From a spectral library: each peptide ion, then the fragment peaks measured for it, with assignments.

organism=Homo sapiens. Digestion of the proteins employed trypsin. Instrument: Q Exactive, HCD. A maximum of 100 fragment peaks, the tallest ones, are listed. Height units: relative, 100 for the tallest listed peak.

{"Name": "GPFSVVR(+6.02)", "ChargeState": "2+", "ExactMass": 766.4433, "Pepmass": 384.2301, "data": [[120.082, 64, "F immonium"], [127.087, 100, "a2"], [129.104, 16], [136.076, 74], [155.082, 83, "b2"], [155.130, 13], [157.134, 19], [169.286, 11], [173.129, 35], [181.139, 22, "y1"], [193.943, 13], [193.962, 16], [195.156, 13], [212.104, 18], [280.209, 13, "y2"], [355.721, 15, "y6^2+"], [379.276, 16, "y3"], [466.310, 93, "y4"], [522.319, 20], [613.377, 86, "y5"]]}
Reliability: firm